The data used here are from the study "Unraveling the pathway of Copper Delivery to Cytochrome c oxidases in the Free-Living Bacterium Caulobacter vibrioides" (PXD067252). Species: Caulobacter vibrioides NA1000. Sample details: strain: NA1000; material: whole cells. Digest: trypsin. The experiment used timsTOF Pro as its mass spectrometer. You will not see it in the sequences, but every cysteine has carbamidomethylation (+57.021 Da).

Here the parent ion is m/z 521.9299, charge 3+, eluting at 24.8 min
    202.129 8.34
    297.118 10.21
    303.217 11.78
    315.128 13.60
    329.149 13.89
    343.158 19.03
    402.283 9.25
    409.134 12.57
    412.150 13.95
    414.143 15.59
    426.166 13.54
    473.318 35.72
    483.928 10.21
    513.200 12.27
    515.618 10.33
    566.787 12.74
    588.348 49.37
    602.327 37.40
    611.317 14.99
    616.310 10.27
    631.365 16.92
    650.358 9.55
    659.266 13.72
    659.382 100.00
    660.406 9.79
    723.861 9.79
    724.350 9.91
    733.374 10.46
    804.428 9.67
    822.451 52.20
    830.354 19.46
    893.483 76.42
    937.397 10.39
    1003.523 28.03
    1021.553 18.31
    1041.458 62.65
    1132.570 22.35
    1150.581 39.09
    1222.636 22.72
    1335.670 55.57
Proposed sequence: VENAEQAYADAVKR (secure)
Calculated mass: 1562.7689 Da | Precursor error: -0.6 ppm | Intensity explained: 63% | Cleavages seen: 11 of 13 | Precursor neutral mass: 1562.768 Da
Matched peaks: 303.217: y2, 329.149: internal-AEQ, 343.158: b3, 402.283: y3, 473.318: y4, 566.787: y10-H2O++, 588.348: y5, 611.317: y11++, 659.382: y6, 723.861: y13-H2O++, 724.350: y13-NH3++, 804.428: y7-H2O, 822.451: y7, 893.483: y8, 1003.523: y9-H2O, 1021.553: y9, 1132.570: y10-H2O, 1150.581: y10, 1335.670: y12